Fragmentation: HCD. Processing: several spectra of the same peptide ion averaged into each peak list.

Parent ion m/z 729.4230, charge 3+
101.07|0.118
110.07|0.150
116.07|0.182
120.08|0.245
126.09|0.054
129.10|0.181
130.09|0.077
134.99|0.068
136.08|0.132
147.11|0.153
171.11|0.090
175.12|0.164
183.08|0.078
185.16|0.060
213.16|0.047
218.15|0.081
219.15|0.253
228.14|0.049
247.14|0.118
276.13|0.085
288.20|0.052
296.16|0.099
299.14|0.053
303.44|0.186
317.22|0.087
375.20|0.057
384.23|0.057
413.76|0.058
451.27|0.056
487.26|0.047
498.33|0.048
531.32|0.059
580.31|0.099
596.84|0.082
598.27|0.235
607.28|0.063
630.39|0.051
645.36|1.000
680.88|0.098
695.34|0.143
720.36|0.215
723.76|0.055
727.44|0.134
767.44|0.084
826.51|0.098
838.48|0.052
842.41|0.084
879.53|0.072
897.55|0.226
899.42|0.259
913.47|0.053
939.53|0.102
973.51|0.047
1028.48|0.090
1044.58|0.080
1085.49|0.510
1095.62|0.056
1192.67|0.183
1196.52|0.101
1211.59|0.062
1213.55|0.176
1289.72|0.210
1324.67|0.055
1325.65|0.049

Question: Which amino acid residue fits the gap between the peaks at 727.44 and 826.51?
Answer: The spacing of 99.07 matches valine (V), whose residue mass is 99.07.

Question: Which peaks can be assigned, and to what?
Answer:
147.11,y1 +K
218.15,y2 +A
317.22,y3 +V
531.32,y5 +VD
630.39,y6 +V
767.44,y7 +H
384.23,y7++
838.48,y8 +A
939.53,y9 +T
1095.62,y11 +GV
1192.67,y12 +P
596.84,y12++
1289.72,y13 +P
645.36,y13++
680.88,y14++ +A
498.33,b4
727.44,b6 +TQ
826.51,b7 +V
413.76,b7++
897.55,b8 +A
129.10,y1-H2O
130.09,y1-NH3
879.53,b8-H2O
171.11,int. VA
228.14,int. QV
101.07,imm(Q)
110.07,imm(H)

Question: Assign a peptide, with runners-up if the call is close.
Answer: {"KT(+42.01)LLTQVAPPGVTAHVVDVAK": "99%"}